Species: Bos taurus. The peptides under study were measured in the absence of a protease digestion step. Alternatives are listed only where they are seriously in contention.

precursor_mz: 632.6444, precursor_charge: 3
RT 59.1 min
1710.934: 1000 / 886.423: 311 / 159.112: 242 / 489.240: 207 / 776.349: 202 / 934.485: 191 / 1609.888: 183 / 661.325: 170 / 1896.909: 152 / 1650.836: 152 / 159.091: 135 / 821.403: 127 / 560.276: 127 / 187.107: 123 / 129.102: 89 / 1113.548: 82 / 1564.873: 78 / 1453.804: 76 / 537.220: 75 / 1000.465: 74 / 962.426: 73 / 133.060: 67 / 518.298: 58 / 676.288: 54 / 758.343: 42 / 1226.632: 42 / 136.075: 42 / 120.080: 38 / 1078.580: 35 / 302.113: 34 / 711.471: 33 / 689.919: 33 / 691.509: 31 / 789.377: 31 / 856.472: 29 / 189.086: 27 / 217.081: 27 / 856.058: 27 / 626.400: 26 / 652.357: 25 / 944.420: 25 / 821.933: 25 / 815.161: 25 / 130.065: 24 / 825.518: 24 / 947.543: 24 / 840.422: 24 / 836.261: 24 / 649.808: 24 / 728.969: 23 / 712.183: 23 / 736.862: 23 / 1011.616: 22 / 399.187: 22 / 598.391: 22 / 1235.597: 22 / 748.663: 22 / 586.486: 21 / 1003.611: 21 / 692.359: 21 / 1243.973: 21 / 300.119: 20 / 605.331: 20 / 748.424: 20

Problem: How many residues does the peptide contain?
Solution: 16 amino acid residues.

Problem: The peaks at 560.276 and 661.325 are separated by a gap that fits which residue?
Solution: It works out to 101.049, which fits threonine (T) (residue mass 101.048).

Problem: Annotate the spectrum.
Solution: y4 = 489.240, y5 = 560.276, y6 = 661.325, y7 = 776.349, y8 = 962.426, y14 2+ = 840.422, b2 = 217.081, b6 = 692.359, b7 = 821.403, b8 = 934.485, b10 = 1235.597, y7-H2O = 758.343, y8-H2O = 944.420, b3-H2O = 300.119, b4-H2O = 399.187, a2 = 189.086, internal KFEI = 518.298, F immonium = 120.080, W immonium = 159.091

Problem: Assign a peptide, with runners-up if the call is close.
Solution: DTTVKFEIWDTAGQER [very strong, 99%]
Looks chimeric with: SVTGVVKILNPLDREEQ, charge 3, m/z 633.02; its peaks: b2 = 187.107, y5 = 676.288, y6 = 789.377, y7 = 886.423, y8 = 1000.465, b10 = 1011.616, y9 = 1113.548, y10 = 1226.632, y12 = 1453.804, y14 = 1609.888, y15 = 1710.934